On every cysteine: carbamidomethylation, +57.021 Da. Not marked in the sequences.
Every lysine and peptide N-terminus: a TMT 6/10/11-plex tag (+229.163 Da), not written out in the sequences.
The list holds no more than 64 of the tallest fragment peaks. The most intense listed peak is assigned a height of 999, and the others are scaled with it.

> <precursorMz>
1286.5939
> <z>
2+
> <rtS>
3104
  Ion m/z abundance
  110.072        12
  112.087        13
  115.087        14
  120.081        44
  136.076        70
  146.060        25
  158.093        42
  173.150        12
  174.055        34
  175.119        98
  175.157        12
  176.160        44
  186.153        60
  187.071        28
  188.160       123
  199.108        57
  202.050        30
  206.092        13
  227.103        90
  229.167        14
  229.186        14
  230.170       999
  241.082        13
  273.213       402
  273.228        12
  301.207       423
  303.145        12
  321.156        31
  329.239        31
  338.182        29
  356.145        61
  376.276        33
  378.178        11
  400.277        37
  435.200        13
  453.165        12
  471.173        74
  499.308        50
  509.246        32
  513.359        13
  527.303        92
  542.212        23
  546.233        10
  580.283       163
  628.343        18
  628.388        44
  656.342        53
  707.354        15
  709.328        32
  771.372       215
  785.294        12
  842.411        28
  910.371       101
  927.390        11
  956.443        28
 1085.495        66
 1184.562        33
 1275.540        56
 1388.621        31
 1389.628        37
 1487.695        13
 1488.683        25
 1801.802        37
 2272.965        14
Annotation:
| m/z | ion |
|---|---|
| 175.119 | y1 +R |
| 338.182 | y2 +Y |
| 509.246 | y4 +GN |
| 580.283 | y5 +A |
| 709.328 | y6 +E |
| 927.390 | y7 +W[+31.9898] |
| 1275.540 | y11 |
| 1388.621 | y12 +L |
| 1487.695 | y13 +V |
| 1801.802 | y17 |
| 301.207 | b1 +A |
| 527.303 | b3 +PE |
| 656.342 | b4 +E |
| 771.372 | b5 +D |
| 842.411 | b6 +A |
| 1085.495 | b9 +GGE |
| 1184.562 | b10 +V |
| 158.093 | y1-NH3 |
| 321.156 | y2-NH3 |
| 435.200 | y3-NH3 |
| 910.371 | y7-NH3 |
| 273.213 | a1 |
| 499.308 | a3 |
| 187.071 | int DA |
| 199.108 | int PE-CO |
| 227.103 | int PE |
| 356.145 | int PEE |
| 471.173 | int PEED |
| 542.212 | int PEEDA |
| 112.087 | immonium R-NH3 |
| 120.081 | immonium F |
| 136.076 | immonium Y |
| 230.170 | tag ion |
| 1389.628 | y12 isotope |
Peptide call: APEEDAGGEVLGGSFW[+31.9898]EAGNYR
Certainty: good
Elemental formula: C109[13C]4H163N28[15N]O40 | Calculated mass: 2571.1717 Da | Share of listed intensity explained: 83% | Backbone bonds with an ion: 14 of 21 | Protein match: Protein kinase C and casein kinase II substrate protein 3 (Pacsin3, Q99JB8) | Species: Mus musculus | Measured neutral mass: 2571.173 Da

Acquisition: Source organism: Mus musculus. The sample: strain: C57BL/6 background; material: tibialis anterior muscle; health: mixed: healthy and Duchenne muscular dystrophy models; time: 80 weeks of age; multiplexed genotypes: wild type, mdx, mdx52 (3 mice each); fraction: IEF fraction 09. Proteolytic enzyme: trypsin. Mass spectrometer Q Exactive, fragmentation HCD.